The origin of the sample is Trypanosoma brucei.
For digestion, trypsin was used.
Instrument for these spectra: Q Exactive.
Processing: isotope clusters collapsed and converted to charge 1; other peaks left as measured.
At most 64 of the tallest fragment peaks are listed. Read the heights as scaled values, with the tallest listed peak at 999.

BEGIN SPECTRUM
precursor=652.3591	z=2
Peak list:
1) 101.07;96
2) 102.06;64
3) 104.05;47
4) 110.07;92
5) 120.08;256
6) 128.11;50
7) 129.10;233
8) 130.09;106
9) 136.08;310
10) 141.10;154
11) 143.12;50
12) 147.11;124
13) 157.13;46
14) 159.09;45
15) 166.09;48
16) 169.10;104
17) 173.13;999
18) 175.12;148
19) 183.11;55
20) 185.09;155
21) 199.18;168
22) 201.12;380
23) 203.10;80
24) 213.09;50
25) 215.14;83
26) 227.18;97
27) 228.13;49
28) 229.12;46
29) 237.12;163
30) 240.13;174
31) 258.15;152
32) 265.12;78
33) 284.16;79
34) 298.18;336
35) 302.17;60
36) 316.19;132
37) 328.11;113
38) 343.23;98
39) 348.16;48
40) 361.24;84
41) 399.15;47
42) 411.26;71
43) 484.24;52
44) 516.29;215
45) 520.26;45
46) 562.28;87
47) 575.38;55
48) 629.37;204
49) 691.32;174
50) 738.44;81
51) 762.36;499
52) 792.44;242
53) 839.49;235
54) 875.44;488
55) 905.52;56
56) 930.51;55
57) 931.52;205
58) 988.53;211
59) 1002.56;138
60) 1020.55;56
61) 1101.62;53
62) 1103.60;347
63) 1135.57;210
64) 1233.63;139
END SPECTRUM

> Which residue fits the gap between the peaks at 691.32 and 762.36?
The observed gap, 71.04, agrees with the residue mass of alanine (A), 71.04.

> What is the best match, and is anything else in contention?
1) TTLLLAENAMAR (confidence 90%)

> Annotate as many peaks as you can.
y7 762.36, y8 875.44, b3-H2O 298.18, y9 988.53, y6 691.32, b2-H2O 185.09, y1 175.12, b3 316.19, y5 562.28, b2 203.10, b4-H2O 411.26, imm(E) 102.06, y10 1101.62, imm(M) 104.05
Likely co-fragmented peptide: TVTYTYTLTLK, 2+, precursor 652.36. Ions: y1 147.11, b2 201.12, b3 302.17, y3 361.24, y5 575.38, y6 738.44, y7 839.49, y8 1002.56, y9 1103.60